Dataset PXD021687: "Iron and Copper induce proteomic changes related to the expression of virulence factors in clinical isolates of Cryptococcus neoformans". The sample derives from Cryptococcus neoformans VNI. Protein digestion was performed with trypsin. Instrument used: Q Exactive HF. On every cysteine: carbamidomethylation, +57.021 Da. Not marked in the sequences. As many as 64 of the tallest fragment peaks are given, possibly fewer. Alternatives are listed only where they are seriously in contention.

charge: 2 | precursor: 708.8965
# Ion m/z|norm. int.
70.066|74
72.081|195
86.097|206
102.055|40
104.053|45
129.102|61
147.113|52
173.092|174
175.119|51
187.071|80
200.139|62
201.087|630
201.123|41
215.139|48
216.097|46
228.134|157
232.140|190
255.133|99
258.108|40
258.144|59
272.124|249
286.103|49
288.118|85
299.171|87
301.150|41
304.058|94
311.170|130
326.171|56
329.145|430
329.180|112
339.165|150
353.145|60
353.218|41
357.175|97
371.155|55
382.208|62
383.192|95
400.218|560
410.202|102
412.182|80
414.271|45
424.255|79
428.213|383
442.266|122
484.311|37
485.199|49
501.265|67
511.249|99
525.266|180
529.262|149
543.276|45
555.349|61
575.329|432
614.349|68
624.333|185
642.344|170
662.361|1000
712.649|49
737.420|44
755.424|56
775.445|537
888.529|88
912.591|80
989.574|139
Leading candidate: TAEGALVLTLAAMR (confidence 0.90)
Formula: C61H109N17O19S; Explained intensity: 39%; Bond coverage: 5 of 13; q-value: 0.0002; From protein: Oxidoreductase (CNAG_04085, J9VPG8); Species: Cryptococcus neoformans
Assigned peaks: 175.119: y1+, 662.361: y6+, 775.445: y7+, 173.092: b2+, 543.276: b6+, 642.344: b7+, 755.424: b8+, 614.349: y12-NH3++, 412.182: b5-H2O+, 525.266: b6-H2O+, 624.333: b7-H2O+, 737.420: b8-H2O+, 258.108: internal AEG, 329.145: internal AEGA, 72.081: immonium V, 86.097: immonium L/I, 102.055: immonium E, 104.053: immonium M